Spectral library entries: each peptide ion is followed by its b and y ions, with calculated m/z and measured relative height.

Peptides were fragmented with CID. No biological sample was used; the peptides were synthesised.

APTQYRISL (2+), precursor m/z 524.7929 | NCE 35
169.097 5 b2
219.134 11 y2
270.145 4 b3
326.195 1 y5 2+
332.218 3 y3
359.188 2 b6 2+
390.224 4 y6 2+
398.203 8 b4
415.730 7 b7 2+
440.748 21 y7 2+
459.246 26 b8 2+
488.319 16 y4
489.274 100 y8 2+
561.267 4 b5
651.382 57 y5
717.368 9 b6
779.441 24 y6
830.452 15 b7
880.489 32 y7
917.484 4 b8
977.541 1 y8

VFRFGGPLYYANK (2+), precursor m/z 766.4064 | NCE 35
247.144 2 b2
261.156 17 y2
332.193 15 y3
381.208 1 b7 2+
386.205 2 y6 2+
403.245 12 b3
437.750 4 b8 2+
463.243 3 y8 2+
491.753 2 y9 2+
495.256 42 y4
519.282 11 b9 2+
550.314 8 b4
565.287 3 y10 2+
600.814 10 b10 2+
607.335 15 b5
636.332 10 b11 2+
643.338 13 y11 2+
658.320 36 y5
664.357 18 b6
693.354 17 b12 2+
716.872 19 y12 2+
761.409 1 b7
771.404 2 y6
868.456 9 y7
874.493 54 b8
925.478 13 y8
982.499 10 y9
1037.557 100 b9
1129.568 21 y10
1200.620 56 b10
1271.657 67 b11
1285.669 3 y11
1385.700 36 b12

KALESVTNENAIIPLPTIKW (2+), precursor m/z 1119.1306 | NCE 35
313.223 1 b3
333.192 2 y2
442.266 2 b4
446.276 2 y3
529.298 1 b5
543.775 1 b10 2+
547.324 1 y4
576.363 1 y10 2+
579.293 1 b11 2+
628.366 6 b6
633.384 1 y11 2+
635.836 2 b12 2+
644.377 30 y5
692.378 1 b13 2+
729.414 3 b7
757.461 3 y6
797.446 1 b15 2+
805.451 1 y14 2+
843.457 4 b8
854.513 88 y7
854.985 88 y15 2+
896.496 1 b17 2+
898.501 1 y16 2+
953.038 1 b18 2+
967.598 37 y8
972.500 7 b9
1017.086 5 b19 2+
1019.565 1 y18 2+
1080.682 6 y9
1086.543 4 b10
1151.719 6 y10
1157.580 7 b11
1265.762 10 y11
1270.664 34 b12
1383.748 100 b13
1394.804 6 y12
1480.801 2 b14
1508.847 8 y13
1593.885 28 b15
1609.895 15 y14
1690.937 1 b16
1708.963 3 y15
1791.985 2 b17
1795.995 5 y16
1905.069 4 b18
1925.038 2 y17

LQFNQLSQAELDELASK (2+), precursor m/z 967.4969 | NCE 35
305.182 9 y3
389.218 4 b3
418.266 10 y4
488.253 1 y9 2+
503.261 7 b4
547.309 15 y5
552.283 2 y10 2+
631.320 10 b5
652.341 1 y12 2+
662.336 28 y6
716.370 4 y13 2+
744.404 22 b6
773.391 4 y14 2+
775.420 33 y7
831.436 7 b7
846.926 35 y15 2+
904.462 37 y8
910.955 4 y16 2+
959.495 7 b8
975.499 29 y9
1030.532 10 b9
1103.558 25 y10
1159.574 11 b10
1190.590 100 y11
1272.658 11 b11
1303.674 39 y12
1387.685 9 b12
1431.733 10 y13
1516.728 8 b13
1545.776 14 y14
1629.812 13 b14
1692.844 15 y15
1700.849 13 b15
1787.881 2 b16
1820.902 1 y16

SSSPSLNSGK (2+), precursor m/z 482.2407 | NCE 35
147.113 11 y1
175.071 20 b2
204.134 2 y2
262.103 11 b3
291.166 4 y3
303.166 3 y6 2+
351.693 25 y7 2+
359.156 5 b4
395.209 100 y8 2+
405.209 10 y4
438.725 18 y9 2+
446.188 17 b5
518.293 5 y5
559.272 7 b6
605.325 9 y6
673.315 4 b7
702.378 87 y7
760.347 3 b8
789.410 51 y8
817.369 16 b9
876.442 1 y9

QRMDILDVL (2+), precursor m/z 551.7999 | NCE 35
231.170 3 y2
266.121 1 b4 2+
285.167 1 b2
346.197 2 y3
379.205 1 b6 2+
416.207 4 b3
436.718 14 b7 2+
459.281 2 y4
486.253 100 b8 2+
487.771 2 y8 2+
531.234 2 b4
572.365 1 y5
644.318 4 b5
687.392 1 y6
757.403 7 b6
818.433 1 y7
872.429 14 b7
971.498 7 b8

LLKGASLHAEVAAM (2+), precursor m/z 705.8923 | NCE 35
221.095 2 y2
227.175 2 b2
292.133 2 y3
342.226 22 b7 2+
355.270 2 b3
391.201 3 y4
410.756 2 b8 2+
412.292 2 b4
421.215 1 y8 2+
446.274 3 b9 2+
464.731 1 y9 2+
483.329 12 b5
500.250 2 y10 2+
510.795 18 b10 2+
520.244 3 y5
560.330 37 b11 2+
570.361 11 b6
591.281 4 y6
592.808 12 y12 2+
595.848 86 b12 2+
631.367 100 b13 2+
649.350 6 y13 2+
683.445 16 b7
728.340 11 y7
820.504 12 b8
841.424 4 y8
891.541 7 b9
928.456 6 y9
999.493 2 y10
1020.584 11 b10
1056.514 15 y11
1119.652 13 b11
1184.609 3 y12
1190.689 8 b12
1261.726 3 b13

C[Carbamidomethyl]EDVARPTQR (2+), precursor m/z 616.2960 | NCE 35
175.119 12 y1
290.081 11 b2
303.178 2 y2
329.193 9 y5 2+
366.161 3 b6 2+
405.107 38 b3
414.246 100 y7 2+
414.687 100 b7 2+
465.211 14 b8 2+
471.759 53 y8 2+
501.278 48 y4
504.176 7 b4
536.281 23 y9 2+
728.416 12 y6
731.314 22 b6
929.415 5 b8
942.512 4 y8
1057.473 33 b9

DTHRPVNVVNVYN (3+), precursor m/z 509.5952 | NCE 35
217.082 3 b2
296.124 58 y2
304.151 1 b5 2+
353.685 3 b6 2+
354.141 4 b3
395.193 14 y3
410.707 10 b7 2+
460.241 100 b8 2+
509.235 1 y4
510.242 1 b4
566.797 46 b10 2+
587.322 10 y10 2+
607.295 7 b5
608.304 21 y5
655.852 7 y11 2+
706.363 6 b6
706.376 6 y12 2+
707.372 10 y6
820.406 8 b7
821.415 3 y7
919.474 5 b8
920.484 3 y8
1017.536 1 y9
1018.543 3 b9
1132.586 1 b10
1231.654 1 b11

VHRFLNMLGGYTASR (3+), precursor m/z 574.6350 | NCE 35
175.119 1 y1
197.121 1 b3 2+
217.622 1 y4 2+
237.135 2 b2
262.151 1 y2
299.153 1 y5 2+
327.198 2 b5 2+
327.664 2 y6 2+
333.188 3 y3
356.175 1 y7 2+
384.219 6 b6 2+
393.236 1 b3
412.717 3 y8 2+
434.236 11 y4
449.739 32 b7 2+
478.237 2 y9 2+
506.281 100 b8 2+
534.792 15 b9 2+
535.258 17 y10 2+
540.304 1 b4
563.303 12 b10 2+
597.299 7 y5
644.835 5 b11 2+
653.388 2 b5
654.321 16 y6
665.335 1 y12 2+
695.358 5 b12 2+
711.342 85 y7
730.877 2 b13 2+
743.385 15 y13 2+
767.431 3 b6
774.393 2 b14 2+
811.915 1 y14 2+
824.426 11 y8
898.472 6 b7
955.467 1 y9
1011.556 2 b8
1068.577 1 b9
1069.510 1 y10
1125.599 1 b10

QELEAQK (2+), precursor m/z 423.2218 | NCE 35
147.113 10 y1
258.108 10 b2
275.171 9 y2
294.671 15 y5 2+
346.208 100 y3
359.193 4 y6 2+
371.193 6 b3
475.251 39 y4
500.235 4 b4
571.272 5 b5
588.335 25 y5
699.331 4 b6
717.378 2 y6

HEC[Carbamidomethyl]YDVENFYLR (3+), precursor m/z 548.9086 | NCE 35
175.119 10 y1
214.073 1 b3 2+
226.137 4 y3 2+
267.109 1 b2
288.203 28 y2
295.605 2 b4 2+
299.671 8 y4 2+
353.118 26 b5 2+
356.692 25 y5 2+
402.653 63 b6 2+
421.214 26 y6 2+
427.139 7 b3
451.266 100 y3
467.174 58 b7 2+
470.748 16 y7 2+
524.195 13 b8 2+
528.261 2 y8 2+
590.203 12 b4
597.730 62 b9 2+
598.335 78 y4
609.793 1 y9 2+
679.261 14 b10 2+
689.808 1 y10 2+
705.230 85 b5
712.378 75 y5
735.803 31 b11 2+
754.330 13 y11 2+
804.298 68 b6
841.420 37 y6
933.341 24 b7
940.489 4 y7
1047.384 15 b8
1055.516 1 y8
1194.452 3 b9
1357.515 1 b10

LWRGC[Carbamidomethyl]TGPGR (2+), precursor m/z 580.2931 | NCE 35
175.119 22 y1
232.140 1 y2
244.135 15 y5 2+
300.171 16 b2
324.150 12 y6 2+
329.193 11 y3
337.166 3 b5 2+
386.215 30 y4
416.200 15 b7 2+
430.711 28 y8 2+
456.272 38 b3
487.262 24 y5
493.237 14 b9 2+
513.293 21 b4
523.751 55 y9 2+
647.293 15 y6
673.324 16 b5
704.314 100 y7
774.372 19 b6
831.393 43 b7
860.416 4 y8
928.446 6 b8
985.467 42 b9
1046.495 2 y9